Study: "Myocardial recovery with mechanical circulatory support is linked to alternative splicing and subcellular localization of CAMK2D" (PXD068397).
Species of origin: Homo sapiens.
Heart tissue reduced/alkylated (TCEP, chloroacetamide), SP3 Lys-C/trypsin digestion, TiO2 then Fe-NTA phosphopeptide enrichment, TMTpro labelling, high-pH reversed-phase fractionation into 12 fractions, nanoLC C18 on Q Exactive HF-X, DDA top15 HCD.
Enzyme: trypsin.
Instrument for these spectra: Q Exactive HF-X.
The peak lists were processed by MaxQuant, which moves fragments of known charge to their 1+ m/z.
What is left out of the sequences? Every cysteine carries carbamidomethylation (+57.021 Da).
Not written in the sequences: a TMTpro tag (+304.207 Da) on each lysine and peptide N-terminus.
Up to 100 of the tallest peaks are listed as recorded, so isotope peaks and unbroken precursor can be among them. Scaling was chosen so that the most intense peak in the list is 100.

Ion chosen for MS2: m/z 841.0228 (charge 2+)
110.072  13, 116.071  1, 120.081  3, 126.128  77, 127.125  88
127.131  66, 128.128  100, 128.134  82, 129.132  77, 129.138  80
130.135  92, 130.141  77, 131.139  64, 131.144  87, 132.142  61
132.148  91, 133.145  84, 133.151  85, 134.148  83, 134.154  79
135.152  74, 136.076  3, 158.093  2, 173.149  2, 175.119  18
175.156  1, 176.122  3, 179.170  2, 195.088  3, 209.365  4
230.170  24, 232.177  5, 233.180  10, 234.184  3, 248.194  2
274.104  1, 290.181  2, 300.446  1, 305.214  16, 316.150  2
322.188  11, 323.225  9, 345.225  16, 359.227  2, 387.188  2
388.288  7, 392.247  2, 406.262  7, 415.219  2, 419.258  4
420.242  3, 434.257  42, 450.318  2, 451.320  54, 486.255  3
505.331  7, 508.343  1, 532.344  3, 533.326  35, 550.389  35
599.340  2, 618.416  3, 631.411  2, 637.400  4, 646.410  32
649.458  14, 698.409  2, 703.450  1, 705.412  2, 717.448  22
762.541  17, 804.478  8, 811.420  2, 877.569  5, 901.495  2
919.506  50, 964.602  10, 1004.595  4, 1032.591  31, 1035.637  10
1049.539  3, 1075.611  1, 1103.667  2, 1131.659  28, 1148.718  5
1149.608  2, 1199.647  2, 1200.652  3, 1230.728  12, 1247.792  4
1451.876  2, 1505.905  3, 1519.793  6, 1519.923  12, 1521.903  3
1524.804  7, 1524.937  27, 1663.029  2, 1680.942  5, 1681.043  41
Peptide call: EVLASDLVVK
Reliability: 99%
Chemical formula: C64[13C]14H135N13[15N]4O22 | Calculated monoisotopic mass: 1680.0319 Da | Precursor mass error: -0.5 ppm | Explained intensity: 88% | Bond coverage: 9 of 9 | From protein: NAD(P) transhydrogenase, mitochondrial (NNT, Q13423) | Taxon: Homo sapiens | Precursor neutral mass: 1680.031 Da
Matched peaks: 126.128 reporter ion, 127.125 reporter ion, 127.131 reporter ion, 128.128 reporter ion, 128.134 reporter ion, 129.132 reporter ion, 129.138 reporter ion, 130.135 reporter ion, 130.141 reporter ion, 131.139 reporter ion, 131.144 reporter ion, 132.142 reporter ion, 132.148 reporter ion, 133.145 reporter ion, 133.151 reporter ion, 134.148 reporter ion, 134.154 reporter ion, 135.152 reporter ion, 274.104 internal ASD, 305.214 cleaved tag, 316.150 internal SDL, 387.188 internal LASD, 406.262 a1, 415.219 internal SDLV, 434.257 b1, 451.320 y1, 505.331 a2, 533.326 b2, 550.389 y2, 618.416 a3, 646.410 b3, 649.458 y3, 717.448 b4, 762.541 y4, 804.478 b5, 877.569 y5, 901.495 b6-18, 919.506 b6, 964.602 y6, 1004.595 a7, 1032.591 b7, 1035.637 y7, 1103.667 a8, 1131.659 b8, 1148.718 y8, 1230.728 b9, 1247.792 y9, 1681.043 precursor